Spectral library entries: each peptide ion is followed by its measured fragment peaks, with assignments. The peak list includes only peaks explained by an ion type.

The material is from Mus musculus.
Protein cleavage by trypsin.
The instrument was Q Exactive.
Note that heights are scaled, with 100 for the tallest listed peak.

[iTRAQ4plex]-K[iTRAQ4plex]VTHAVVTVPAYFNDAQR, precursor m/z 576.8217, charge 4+
* m/z 110.071 (I 66) = immonium H
* m/z 120.081 (I 37) = immonium F
* m/z 136.076 (I 66) = immonium Y
* m/z 145.108 (I 52) = whole tag
* m/z 169.097 (I 14) = int PA
* m/z 175.119 (I 56) = y1
* m/z 374.214 (I 27) = y3
* m/z 377.744 (I 22) = b4^2
* m/z 413.263 (I 60) = b5^2
* m/z 462.797 (I 49) = b6^2
* m/z 489.240 (I 14) = y4
* m/z 512.332 (I 21) = b7^2
* m/z 553.850 (I 100) = b8-H2O^2
* m/z 603.284 (I 31) = y5
* m/z 750.352 (I 25) = y6
* m/z 913.416 (I 19) = y7
Est. probability: 99%

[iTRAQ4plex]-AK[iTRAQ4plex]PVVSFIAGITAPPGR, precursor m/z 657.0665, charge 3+
* m/z 120.081 (I 48) = immonium F
* m/z 175.119 (I 19) = y1
* m/z 213.626 (I 10) = y4^2
* m/z 312.167 (I 10) = y3-NH3
* m/z 329.193 (I 13) = y3
* m/z 342.736 (I 30) = b4^2
* m/z 392.270 (I 38) = b5^2
* m/z 409.219 (I 54) = y4-NH3
* m/z 426.246 (I 89) = y4
* m/z 426.781 (I 81) = b6-H2O^2
* m/z 435.786 (I 100) = b6^2
* m/z 488.344 (I 37) = b2
* m/z 497.283 (I 44) = y5
* m/z 500.315 (I 69) = b7-H2O^2
* m/z 509.320 (I 62) = b7^2
* m/z 565.863 (I 24) = b8^2
* m/z 598.331 (I 89) = y6
* m/z 601.381 (I 11) = b9^2
* m/z 629.892 (I 10) = b10^2
* m/z 684.465 (I 24) = b4
* m/z 711.414 (I 20) = y7
* m/z 768.436 (I 94) = y8
* m/z 783.534 (I 28) = b5
* m/z 839.473 (I 100) = y9
* m/z 852.555 (I 44) = b6-H2O
* m/z 870.566 (I 35) = b6
* m/z 952.556 (I 17) = y10
* m/z 989.639 (I 11) = a7
* m/z 999.623 (I 30) = b7-H2O
* m/z 1017.634 (I 32) = b7
Est. probability: 99%

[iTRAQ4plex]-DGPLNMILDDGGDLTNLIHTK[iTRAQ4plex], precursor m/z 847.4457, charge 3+
* m/z 104.053 (I 10) = immonium M
* m/z 110.071 (I 33) = immonium H
* m/z 145.109 (I 21) = whole tag
* m/z 215.139 (I 9) = int LT
* m/z 216.098 (I 14) = int TN
* m/z 260.136 (I 10) = b1
* m/z 265.164 (I 12) = y3^2
* m/z 291.215 (I 68) = y1
* m/z 345.104 (I 10) = int DDGG
* m/z 392.262 (I 74) = y2
* m/z 499.301 (I 13) = a4
* m/z 511.311 (I 26) = y3-H2O
* m/z 527.294 (I 22) = b4
* m/z 529.322 (I 68) = y3
* m/z 641.338 (I 100) = b5
* m/z 642.406 (I 27) = y4
* m/z 744.382 (I 15) = a6
* m/z 755.491 (I 11) = y5
* m/z 772.378 (I 79) = b6
* m/z 869.532 (I 9) = y6
* m/z 885.463 (I 40) = b7
* m/z 970.582 (I 11) = y7
* m/z 998.548 (I 16) = b8
* m/z 1113.578 (I 9) = b9
* m/z 1457.672 (I 11) = b13
Est. probability: 99%

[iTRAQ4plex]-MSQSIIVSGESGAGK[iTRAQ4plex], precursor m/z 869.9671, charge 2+
* m/z 145.108 (I 49) = whole tag
* m/z 198.087 (I 6) = int SQ-H2O
* m/z 216.098 (I 11) = int SQ
* m/z 248.155 (I 20) = a1
* m/z 274.103 (I 6) = int SGE
* m/z 276.149 (I 29) = b1
* m/z 285.119 (I 7) = int SQS-H2O
* m/z 291.214 (I 53) = y1
* m/z 303.129 (I 7) = int SQS
* m/z 314.206 (I 6) = int SII
* m/z 348.236 (I 84) = y2
* m/z 363.182 (I 16) = b2
* m/z 419.273 (I 35) = y3
* m/z 463.245 (I 22) = a3
* m/z 473.229 (I 15) = b3-H2O
* m/z 476.295 (I 41) = y4
* m/z 491.240 (I 54) = b3
* m/z 550.278 (I 20) = a4
* m/z 560.262 (I 100) = b4-H2O
* m/z 563.327 (I 76) = y5
* m/z 578.273 (I 84) = b4
* m/z 663.361 (I 17) = a5
* m/z 673.346 (I 62) = b5-H2O
* m/z 691.358 (I 36) = b5
* m/z 692.370 (I 17) = y6
* m/z 749.391 (I 34) = y7
* m/z 804.440 (I 24) = b6
* m/z 818.410 (I 10) = y8-H2O
* m/z 836.422 (I 68) = y8
* m/z 917.483 (I 9) = y9-H2O
* m/z 935.491 (I 41) = y9
* m/z 1048.576 (I 28) = y10
Est. probability: 99%